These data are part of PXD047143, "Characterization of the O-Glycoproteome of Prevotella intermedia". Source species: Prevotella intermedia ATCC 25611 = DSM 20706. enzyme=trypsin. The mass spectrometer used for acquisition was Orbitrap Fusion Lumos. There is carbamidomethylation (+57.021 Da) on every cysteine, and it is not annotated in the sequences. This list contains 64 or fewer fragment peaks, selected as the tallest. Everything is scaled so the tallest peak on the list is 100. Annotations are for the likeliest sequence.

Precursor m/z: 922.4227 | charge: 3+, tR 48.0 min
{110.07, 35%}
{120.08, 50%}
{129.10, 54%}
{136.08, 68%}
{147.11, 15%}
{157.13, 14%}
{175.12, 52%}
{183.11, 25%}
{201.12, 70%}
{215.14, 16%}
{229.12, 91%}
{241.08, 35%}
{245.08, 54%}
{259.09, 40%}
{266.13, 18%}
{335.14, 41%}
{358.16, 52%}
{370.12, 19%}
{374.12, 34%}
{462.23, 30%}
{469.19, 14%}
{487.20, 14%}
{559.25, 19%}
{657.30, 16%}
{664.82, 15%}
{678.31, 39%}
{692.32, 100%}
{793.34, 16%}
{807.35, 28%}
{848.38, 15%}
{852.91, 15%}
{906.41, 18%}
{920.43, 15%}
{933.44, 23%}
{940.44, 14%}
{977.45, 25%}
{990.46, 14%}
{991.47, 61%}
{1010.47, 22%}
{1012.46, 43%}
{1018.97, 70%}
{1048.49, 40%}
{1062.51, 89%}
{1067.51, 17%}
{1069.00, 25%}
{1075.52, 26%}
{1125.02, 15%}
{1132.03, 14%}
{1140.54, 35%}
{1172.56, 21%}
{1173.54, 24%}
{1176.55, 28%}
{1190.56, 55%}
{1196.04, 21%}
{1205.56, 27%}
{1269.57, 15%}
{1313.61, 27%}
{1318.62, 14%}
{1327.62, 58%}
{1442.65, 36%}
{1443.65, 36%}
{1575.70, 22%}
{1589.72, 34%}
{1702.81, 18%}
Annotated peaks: -
Likeliest peptide: not identified
Precursor neutral mass: 2764.246 Da